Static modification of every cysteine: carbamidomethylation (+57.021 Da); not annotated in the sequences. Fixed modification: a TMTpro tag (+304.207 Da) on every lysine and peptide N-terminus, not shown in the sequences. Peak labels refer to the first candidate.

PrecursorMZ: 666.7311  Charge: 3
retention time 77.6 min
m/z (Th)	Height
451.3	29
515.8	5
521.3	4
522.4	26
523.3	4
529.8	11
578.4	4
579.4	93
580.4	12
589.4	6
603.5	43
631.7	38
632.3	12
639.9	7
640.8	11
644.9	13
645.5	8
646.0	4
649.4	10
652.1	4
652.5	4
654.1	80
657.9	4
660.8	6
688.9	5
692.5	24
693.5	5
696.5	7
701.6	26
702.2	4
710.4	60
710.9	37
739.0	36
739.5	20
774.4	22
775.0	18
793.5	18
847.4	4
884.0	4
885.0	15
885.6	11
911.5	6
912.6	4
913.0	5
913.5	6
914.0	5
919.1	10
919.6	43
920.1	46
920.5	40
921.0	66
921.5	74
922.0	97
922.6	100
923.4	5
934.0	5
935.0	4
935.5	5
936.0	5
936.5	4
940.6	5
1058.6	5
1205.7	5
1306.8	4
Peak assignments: y1 +K at 451.3, y2 +A at 522.4, y3 +G at 579.4, y4 +L at 692.5, y5 +T at 793.5, y6 +F at 940.6, b7 at 911.5, b8 +F at 1058.6, b8²⁺ at 529.8, b9 +F at 1205.7, b9²⁺ at 603.5, b10 +T at 1306.8, b10²⁺ at 654.1, b11²⁺ +L at 710.4, b12²⁺ +G at 739.0, b13²⁺ +A at 774.4, y6-H2O at 922.6, b10-H2O²⁺ at 644.9, b11-H2O²⁺ at 701.6, y2 isotope at 523.3, y3 isotope at 580.4, y4 isotope at 693.5, b7 isotope at 912.6, y6-H2O isotope at 923.4
Top hit: GRPAPAGFFTLGAK [confident, 99%]
Calculated mass: 1997.1708 Da; Precursor error: +0.4 ppm; Intensity explained: 49%; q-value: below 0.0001; Protein match: Peptidase S8/S53 domain-containing protein (KY5_5080, A0A291QEW0); Protein's organism: Streptomyces formicae; Observed mass: 1997.171 Da; Order taken from the database: G1-G7

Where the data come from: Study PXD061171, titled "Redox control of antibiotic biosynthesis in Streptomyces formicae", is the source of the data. Sample species: Streptomyces formicae. Sample details: material: whole-cell biomass; medium: SFM agar; time: 5 days growth. For digestion, trypsin was used. The instrument in this experiment was Orbitrap Eclipse; ions were fragmented by CID. Expect fragment mass errors of up to 0.5 m/z.